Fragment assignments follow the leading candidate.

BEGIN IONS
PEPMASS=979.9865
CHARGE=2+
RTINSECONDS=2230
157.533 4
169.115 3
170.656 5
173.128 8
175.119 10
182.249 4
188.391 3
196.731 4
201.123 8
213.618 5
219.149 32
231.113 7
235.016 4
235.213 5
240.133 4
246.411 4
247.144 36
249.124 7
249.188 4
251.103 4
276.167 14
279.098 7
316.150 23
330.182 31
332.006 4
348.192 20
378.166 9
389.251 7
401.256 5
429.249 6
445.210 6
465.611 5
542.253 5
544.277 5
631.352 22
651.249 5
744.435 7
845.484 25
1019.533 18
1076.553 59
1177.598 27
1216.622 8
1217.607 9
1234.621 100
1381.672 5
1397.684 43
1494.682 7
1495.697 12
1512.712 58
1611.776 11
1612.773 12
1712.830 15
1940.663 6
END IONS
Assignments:
mz,ion
1234.621,y11
1076.553,y9
1512.712,y13
1397.684,y12
247.144,b2
219.149,a2
330.182,b3-H2O
1177.598,y10
845.484,y7
316.150,int. TVD
631.352,y5
348.192,b3
1019.533,y8
1712.830,y15
276.167,y2
1612.773,y14 13C
1495.697,y13-NH3
1611.776,y14
175.119,y1
378.166,int. VDY
173.128,int. TV-CO
201.123,int. TV
279.098,int. DY
249.124,int. FT
389.251,y3
744.435,y6
231.113,int. FT-H2O
429.249,b4-H2O
544.277,b5-H2O
251.103,int. DY-CO
Suggested sequence: VFTVDYGTGC[Propionamide]TINQITR
Confidence: 90%
Formula: C85H135N23O28S; Precursor error: +0.9 ppm; Intensity explained: 85%; Source protein: Hypothetical lipoprotein (Fjoh_0263, A5FNB9); Taxon: Flavobacterium johnsoniae; Measured neutral mass: 1957.958 Da; Residues the ladder does not order: V1-F2, N13-Q14

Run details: Species sampled: Flavobacterium johnsoniae UW101. The sample: strain: UW101; extract: SDS-PAGE gel bands, trypsin digest. Protease used: trypsin. Instrument used: Orbitrap Fusion Lumos.